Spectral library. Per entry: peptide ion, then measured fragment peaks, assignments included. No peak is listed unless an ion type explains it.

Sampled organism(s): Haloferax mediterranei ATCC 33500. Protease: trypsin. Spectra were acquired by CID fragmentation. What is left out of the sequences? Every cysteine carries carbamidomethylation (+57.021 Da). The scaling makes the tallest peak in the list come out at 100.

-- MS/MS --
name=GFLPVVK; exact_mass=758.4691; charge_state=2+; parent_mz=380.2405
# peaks
m/z: 442.300; Int: 100 y4
m/z: 177.101; Int: 94 a2
m/z: 205.096; Int: 84 b2
m/z: 555.383; Int: 55 y5
m/z: 86.096; Int: 40 immonium L/I
m/z: 120.081; Int: 20 immonium F
m/z: 278.198; Int: 19 y5²⁺
m/z: 318.179; Int: 18 b3
m/z: 147.113; Int: 17 y1
m/z: 246.181; Int: 14 y2
m/z: 296.198; Int: 12 PVV internal
m/z: 197.129; Int: 5 PV internal
m/z: 169.133; Int: 4 PV-CO internal
m/z: 72.081; Int: 3 immonium V
m/z: 343.222; Int: 3 y6-NH3²⁺
m/z: 130.086; Int: 2 y1-NH3
m/z: 415.234; Int: 1 b4
Confidence: 0.95

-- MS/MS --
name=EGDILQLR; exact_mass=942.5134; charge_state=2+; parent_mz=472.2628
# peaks
m/z: 529.345; Int: 100 y4
m/z: 416.260; Int: 93 y3
m/z: 86.096; Int: 88 immonium L/I
m/z: 288.202; Int: 70 y2
m/z: 397.170; Int: 44 b4-H2O
m/z: 175.119; Int: 29 y1
m/z: 102.055; Int: 21 a1
m/z: 169.060; Int: 19 b2-H2O
m/z: 187.073; Int: 15 b2
m/z: 302.099; Int: 14 b3
m/z: 463.757; Int: 12 p-NH3²⁺
m/z: 638.310; Int: 11 b6-H2O
m/z: 88.040; Int: 11 immonium D
m/z: 415.182; Int: 8 b4
m/z: 399.234; Int: 8 y3-NH3
m/z: 463.255; Int: 8 p-H2O²⁺
m/z: 757.458; Int: 8 y6
m/z: 642.424; Int: 8 y5
m/z: 227.173; Int: 7 IL internal
m/z: 284.087; Int: 7 b3-H2O
Confidence: 0.99

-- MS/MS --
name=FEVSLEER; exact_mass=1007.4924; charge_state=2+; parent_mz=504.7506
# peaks
m/z: 277.117; Int: 100 b2
m/z: 732.388; Int: 67 y6
m/z: 120.080; Int: 52 immonium F
m/z: 249.122; Int: 51 a2
m/z: 633.321; Int: 43 y5
m/z: 86.096; Int: 24 immonium L/I
m/z: 102.054; Int: 19 immonium E
m/z: 72.081; Int: 17 immonium V
m/z: 546.287; Int: 16 y4
m/z: 376.185; Int: 11 b3
m/z: 861.428; Int: 11 y7
m/z: 496.244; Int: 10 p-NH3²⁺
m/z: 175.121; Int: 10 y1
m/z: 304.161; Int: 7 y2
m/z: 463.216; Int: 3 b4
m/z: 843.421; Int: 3 y7-H2O
Confidence: 0.99